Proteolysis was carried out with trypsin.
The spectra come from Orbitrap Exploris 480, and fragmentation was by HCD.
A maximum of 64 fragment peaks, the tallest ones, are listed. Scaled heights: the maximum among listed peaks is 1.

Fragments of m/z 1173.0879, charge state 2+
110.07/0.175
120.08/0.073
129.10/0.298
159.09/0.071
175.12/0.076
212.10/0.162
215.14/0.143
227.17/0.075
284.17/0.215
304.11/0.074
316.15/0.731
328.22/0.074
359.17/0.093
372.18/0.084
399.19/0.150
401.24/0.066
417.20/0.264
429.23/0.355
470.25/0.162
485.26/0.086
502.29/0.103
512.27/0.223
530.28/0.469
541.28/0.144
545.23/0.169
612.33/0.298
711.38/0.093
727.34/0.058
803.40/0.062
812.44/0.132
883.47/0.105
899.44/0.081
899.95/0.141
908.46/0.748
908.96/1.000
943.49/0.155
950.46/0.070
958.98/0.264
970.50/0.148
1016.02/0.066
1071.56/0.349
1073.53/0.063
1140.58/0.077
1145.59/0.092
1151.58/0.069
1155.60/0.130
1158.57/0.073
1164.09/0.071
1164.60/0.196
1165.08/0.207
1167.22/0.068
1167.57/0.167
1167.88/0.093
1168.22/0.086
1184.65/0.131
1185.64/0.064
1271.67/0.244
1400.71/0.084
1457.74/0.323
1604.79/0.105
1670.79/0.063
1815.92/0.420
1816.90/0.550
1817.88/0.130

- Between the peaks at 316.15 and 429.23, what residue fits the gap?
  The gap amounts to 113.08; the matching residue is leucine or isoleucine (L/I) at residue mass 113.08.

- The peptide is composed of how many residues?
  22 residues in total.

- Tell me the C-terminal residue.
  Lysine, i.e. K.

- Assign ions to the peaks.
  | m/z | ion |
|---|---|
| 110.07 | H immonium |
| 120.08 | F immonium |
| 129.10 | y1-H2O |
| 159.09 | W immonium |
| 212.10 | internal PN |
| 215.14 | internal LT |
| 227.17 | internal IL |
| 284.17 | y2 |
| 316.15 | b3 |
| 328.22 | internal ILT |
| 359.17 | internal PNF |
| 429.23 | b4 |
| 470.25 | y3 |
| 502.29 | a5 |
| 512.27 | b5-H2O |
| 530.28 | b5 |
| 541.28 | y4 |
| 545.23 | internal PNFGE |
| 612.33 | y5 |
| 711.38 | y6 |
| 812.44 | y7 |
| 883.47 | y8 |
| 899.44 | y17-H2O++ |
| 899.95 | y17-NH3++ |
| 908.46 | y17++ |
| 908.96 | y17++ isotope |
| 950.46 | y18-NH3++ |
| 958.98 | y18++ |
| 970.50 | y9 |
| 1071.56 | y10 |
| 1164.09 | p-H2O++ |
| 1164.60 | p-NH3++ |
| 1184.65 | y11 |
| 1271.67 | y12 |
| 1400.71 | y13 |
| 1457.74 | y14 |
| 1604.79 | y15 |
| 1815.92 | y17 |

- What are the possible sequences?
  - SDILTPNFGESITSATVAAWHK (confidence 99%)